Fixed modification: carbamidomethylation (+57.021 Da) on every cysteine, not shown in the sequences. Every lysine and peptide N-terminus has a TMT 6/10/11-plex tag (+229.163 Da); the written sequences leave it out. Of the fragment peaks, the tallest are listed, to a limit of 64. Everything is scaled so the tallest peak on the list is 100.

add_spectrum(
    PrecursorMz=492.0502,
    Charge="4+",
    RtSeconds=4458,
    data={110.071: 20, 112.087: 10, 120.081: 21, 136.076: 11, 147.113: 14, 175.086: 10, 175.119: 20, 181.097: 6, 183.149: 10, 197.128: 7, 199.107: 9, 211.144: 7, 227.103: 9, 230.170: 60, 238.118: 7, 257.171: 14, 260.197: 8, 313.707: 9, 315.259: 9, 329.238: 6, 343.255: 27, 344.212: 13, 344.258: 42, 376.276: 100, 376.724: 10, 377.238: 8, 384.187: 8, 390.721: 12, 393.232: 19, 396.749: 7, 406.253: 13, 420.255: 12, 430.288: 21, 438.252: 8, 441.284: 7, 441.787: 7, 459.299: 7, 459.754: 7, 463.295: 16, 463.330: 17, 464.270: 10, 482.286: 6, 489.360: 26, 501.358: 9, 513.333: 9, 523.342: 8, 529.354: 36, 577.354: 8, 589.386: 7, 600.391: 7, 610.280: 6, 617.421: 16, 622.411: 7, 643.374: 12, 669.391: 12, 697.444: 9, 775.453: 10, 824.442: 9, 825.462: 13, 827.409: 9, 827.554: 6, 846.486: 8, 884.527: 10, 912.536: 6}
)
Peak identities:
m/z 376.276: y(1)
m/z 489.360: y(2)
m/z 617.421: y(3)
m/z 827.554: y(5)
m/z 343.255: b(1)
m/z 430.288: b(2)
m/z 529.354: b(3)
m/z 697.444: b(5)
m/z 912.536: b(7)
m/z 600.391: y(3)-NH3
m/z 315.259: a(1)
m/z 501.358: a(3)
m/z 384.187: int(PASQ)
m/z 610.280: int(PASQPE)
m/z 230.170: intact tag
Peptide call: ISVPASQPEPLQLK
Certainty: 99%
Other possibilities: none close
Formula: C84[13C]8H155N19[15N]2O25
Theoretical neutral mass: 1964.1712 Da
Matched intensity: 39%
Bonds covered: 9 of 13
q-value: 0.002
Residues whose order the peaks leave open: P4-A5, S6-Q7, P8-E9, P10-L11

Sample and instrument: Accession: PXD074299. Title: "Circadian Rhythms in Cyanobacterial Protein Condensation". The sample was prepared from Synechococcus elongatus PCC 7942 = FACHB-805. Sample details: strain: PCC 7942; time: dusk; extract: insoluble pellet fraction. Proteins were subjected to digestion with trypsin. Setup: Orbitrap Fusion Lumos, HCD.